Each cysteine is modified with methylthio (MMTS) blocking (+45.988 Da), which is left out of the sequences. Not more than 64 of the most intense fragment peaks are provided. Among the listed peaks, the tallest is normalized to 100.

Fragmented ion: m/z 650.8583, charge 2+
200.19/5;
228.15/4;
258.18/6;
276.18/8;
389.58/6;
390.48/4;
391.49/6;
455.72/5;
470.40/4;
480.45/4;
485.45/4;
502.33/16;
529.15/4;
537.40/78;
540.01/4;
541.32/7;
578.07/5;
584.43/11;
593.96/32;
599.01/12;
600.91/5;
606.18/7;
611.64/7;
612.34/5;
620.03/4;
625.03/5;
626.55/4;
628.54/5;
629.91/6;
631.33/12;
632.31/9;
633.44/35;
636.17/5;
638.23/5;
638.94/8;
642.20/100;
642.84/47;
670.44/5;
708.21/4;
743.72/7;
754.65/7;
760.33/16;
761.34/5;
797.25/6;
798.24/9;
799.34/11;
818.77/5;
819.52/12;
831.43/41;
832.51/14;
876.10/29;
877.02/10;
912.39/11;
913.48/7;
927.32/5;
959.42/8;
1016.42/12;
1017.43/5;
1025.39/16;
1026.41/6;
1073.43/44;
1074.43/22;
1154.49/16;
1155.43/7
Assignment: NLGGKAEELIEK, very high, 99%
Mods: none
Chemical formula: C56H97N15O20
Calculated mass: 1299.7034 Da
Error: -1.1 ppm
Intensity explained: 67%
Bond coverage: 11 of 11
Organism: Bemisia tabaci
Observed mass: 1299.702 Da
Stretches of unproven order: none
Ions assigned:
200.19/5 [a(2)];
228.15/4 [b(2)];
258.18/6 [y(2)-H2O];
276.18/8 [y(2)];
389.58/6 [none];
390.48/4 [none];
391.49/6 [none];
455.72/5 [none];
470.40/4 [none];
480.45/4 [none];
485.45/4 [none];
502.33/16 [y(4)];
529.15/4 [none];
537.40/78 [y(10) 2+];
540.01/4 [none];
541.32/7 [b(6)];
578.07/5 [none];
584.43/11 [none];
593.96/32 [y(11) 2+];
599.01/12 [none];
600.91/5 [none];
606.18/7 [none];
611.64/7 [none];
612.34/5 [none];
620.03/4 [none];
625.03/5 [none];
626.55/4 [none];
628.54/5 [none];
629.91/6 [none];
631.33/12 [y(5)];
632.31/9 [none];
633.44/35 [none];
636.17/5 [none];
638.23/5 [none];
638.94/8 [none];
642.20/100 [precursor-H2O 2+];
642.84/47 [precursor-NH3 2+];
670.44/5 [b(7)];
708.21/4 [none];
743.72/7 [none];
754.65/7 [none];
760.33/16 [y(6)];
761.34/5 [y(6) iso1];
797.25/6 [none];
798.24/9 [none];
799.34/11 [b(8)];
818.77/5 [none];
819.52/12 [none];
831.43/41 [y(7)];
832.51/14 [y(7) iso1];
876.10/29 [none];
877.02/10 [none];
912.39/11 [b(9)];
913.48/7 [b(9) iso1];
927.32/5 [none];
959.42/8 [y(8)];
1016.42/12 [y(9)];
1017.43/5 [y(9) iso1];
1025.39/16 [b(10)];
1026.41/6 [b(10) iso1];
1073.43/44 [y(10)];
1074.43/22 [y(10) iso1];
1154.49/16 [b(11)];
1155.43/7 [b(11) iso1]

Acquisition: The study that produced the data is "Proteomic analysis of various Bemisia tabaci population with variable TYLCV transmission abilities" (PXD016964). In terms of species, the sample is from Bemisia tabaci. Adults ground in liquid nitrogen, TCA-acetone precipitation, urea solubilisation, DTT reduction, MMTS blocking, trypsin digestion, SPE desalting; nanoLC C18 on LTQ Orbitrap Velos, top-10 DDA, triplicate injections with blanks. Recorded for this sample: material: whole adult insects; medium: cotton seedlings. The digesting enzyme was trypsin. Mass spectrometer: LTQ Orbitrap Velos. Low-resolution MS/MS; allow 0.5 m/z on fragment masses.